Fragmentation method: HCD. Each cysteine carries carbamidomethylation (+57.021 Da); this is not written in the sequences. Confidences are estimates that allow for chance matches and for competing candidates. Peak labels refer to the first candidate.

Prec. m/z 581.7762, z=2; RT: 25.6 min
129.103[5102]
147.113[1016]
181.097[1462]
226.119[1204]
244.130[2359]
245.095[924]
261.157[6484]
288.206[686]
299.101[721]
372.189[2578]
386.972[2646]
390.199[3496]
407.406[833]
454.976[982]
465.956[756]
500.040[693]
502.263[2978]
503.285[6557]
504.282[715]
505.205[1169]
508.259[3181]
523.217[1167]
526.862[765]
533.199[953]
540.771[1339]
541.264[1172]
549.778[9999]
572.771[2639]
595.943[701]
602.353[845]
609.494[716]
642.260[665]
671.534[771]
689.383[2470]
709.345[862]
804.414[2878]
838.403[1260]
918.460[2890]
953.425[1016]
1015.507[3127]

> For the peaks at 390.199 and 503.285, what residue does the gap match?
The difference is 113.086, which corresponds to leucine or isoleucine (L/I), residue mass 113.084.

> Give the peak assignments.
y1 +K at 147.113, y2 +N at 261.157, y3 +E at 390.199, y4 +L at 503.285, y5 +V at 602.353, y6 +S at 689.383, y7 +D at 804.414, y8 +N at 918.460, y9 +P at 1015.507, y9++ at 508.259, b2 +M[Oxidation]P at 245.095, y1-H2O at 129.103, y2-NH3 at 244.130, y3-H2O at 372.189, b2-CH4SO at 181.097, b6-H2O at 642.260, prec-CH4SO++ at 549.778, prec-H2O++ at 572.771

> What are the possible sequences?
M[Oxidation]PNDSVLENK 99%

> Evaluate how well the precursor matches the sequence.
Compared with the calculated m/z (581.7741), the error amounts to +3.7 ppm.

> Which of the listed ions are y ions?
y1, y2, y3, y4, y5, y6, y7, y8 and y9.

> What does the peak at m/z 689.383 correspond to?
For m/z 689.383, the assignment is y6: the last 6 residues (SVLENK), charge 1+.